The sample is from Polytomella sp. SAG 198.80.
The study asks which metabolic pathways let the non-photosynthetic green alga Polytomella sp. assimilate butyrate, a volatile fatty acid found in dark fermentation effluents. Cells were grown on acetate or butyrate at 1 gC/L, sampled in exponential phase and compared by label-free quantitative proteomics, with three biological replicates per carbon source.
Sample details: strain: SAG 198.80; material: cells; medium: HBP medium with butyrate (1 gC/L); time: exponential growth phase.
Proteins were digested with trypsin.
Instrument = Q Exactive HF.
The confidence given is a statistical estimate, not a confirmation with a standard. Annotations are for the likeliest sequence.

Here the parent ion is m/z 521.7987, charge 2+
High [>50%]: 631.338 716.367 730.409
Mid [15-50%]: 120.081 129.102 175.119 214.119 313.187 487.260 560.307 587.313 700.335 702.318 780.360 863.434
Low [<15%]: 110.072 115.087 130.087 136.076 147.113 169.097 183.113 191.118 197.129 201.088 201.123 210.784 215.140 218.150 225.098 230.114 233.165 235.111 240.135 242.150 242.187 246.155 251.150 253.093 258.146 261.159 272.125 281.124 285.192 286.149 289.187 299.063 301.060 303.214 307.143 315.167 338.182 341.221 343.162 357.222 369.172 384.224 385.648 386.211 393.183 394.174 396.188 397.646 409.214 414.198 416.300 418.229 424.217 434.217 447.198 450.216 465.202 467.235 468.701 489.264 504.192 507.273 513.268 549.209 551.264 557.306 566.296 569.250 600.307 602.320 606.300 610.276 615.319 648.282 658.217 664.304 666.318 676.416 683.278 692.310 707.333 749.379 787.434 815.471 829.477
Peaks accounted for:
147.113: y1+ +K
218.150: y2+ +A
289.187: y3+ +A
418.229: y4+ +E
489.264: y5+ +A
560.307: y6+ +A
631.338: y7+ +A
730.409: y8+ +V
829.477: y9+ +V
214.119: b3+ +AAA
313.187: b4+ +V
129.102: y1-H2O+
130.087: y1-NH3+
201.123: y2-NH3+
115.087: a2+
285.192: a4+
242.150: internal AAV
272.125: internal AAE
343.162: internal AAAE
Match: AAAVVAAAEAAK
Confidence: near certain, 99%
Next best: none
Modified residues: none | Chemical formula: C45H79N13O15 | Calculated monoisotopic mass: 1041.5819 Da | Mass error: +0.9 ppm | Share of listed intensity explained: 34% | Backbone bonds with an ion: 9 of 11 | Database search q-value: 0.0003 | Precursor neutral mass: 1041.583 Da | Stretches of unproven order: none